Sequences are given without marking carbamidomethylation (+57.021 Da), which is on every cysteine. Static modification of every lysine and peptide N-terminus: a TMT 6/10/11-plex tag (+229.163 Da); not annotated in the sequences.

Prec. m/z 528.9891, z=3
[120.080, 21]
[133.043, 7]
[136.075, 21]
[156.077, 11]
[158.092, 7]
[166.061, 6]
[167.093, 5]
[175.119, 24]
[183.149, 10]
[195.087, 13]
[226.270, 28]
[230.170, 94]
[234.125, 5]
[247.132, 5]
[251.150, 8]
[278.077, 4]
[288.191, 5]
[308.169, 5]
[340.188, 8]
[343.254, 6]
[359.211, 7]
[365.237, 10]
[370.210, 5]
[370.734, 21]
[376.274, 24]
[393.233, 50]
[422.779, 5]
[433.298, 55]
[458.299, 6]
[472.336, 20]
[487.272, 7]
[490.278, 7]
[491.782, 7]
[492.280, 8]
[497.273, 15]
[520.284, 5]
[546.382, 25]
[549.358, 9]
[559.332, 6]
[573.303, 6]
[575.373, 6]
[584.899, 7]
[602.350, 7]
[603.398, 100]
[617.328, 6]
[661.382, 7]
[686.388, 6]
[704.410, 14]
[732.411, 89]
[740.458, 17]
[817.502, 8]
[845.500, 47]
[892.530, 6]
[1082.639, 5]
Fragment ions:
376.274  y1
433.298  y2
546.382  y3
603.398  y4
740.458  y5
370.734  y5++
393.233  b1
490.278  b2
732.411  b4
845.500  b5
491.782  b6++
520.284  b7++
365.237  a1
575.373  a3
817.502  a5
167.093  internal-HG-CO
195.087  internal-HG
251.150  internal-LH
308.169  internal-LHG
340.188  internal-PIE
136.075  imm(Y)
230.170  intact tag
492.280  b6++ 13C
Suggested sequence: YPIELHGIGK
Estimated probability: 99%
Next best: n/a
PTMs: only the fixed ones
Elemental formula: C69[13C]8H123N15[15N]2O18
Theoretical neutral mass: 1583.9441 Da
Error: +0.9 ppm
Explained intensity: 69%
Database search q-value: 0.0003
Precursor neutral mass: 1583.945 Da

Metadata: Source species: Homo sapiens. Sample details: strain: SaOS-2; material: osteosarcoma cells; tmt mix: MST4 overexpression and empty vector control, three replicates each. Proteins were cut into peptides with trypsin. The instrument was Orbitrap Fusion, and the fragmentation method was HCD.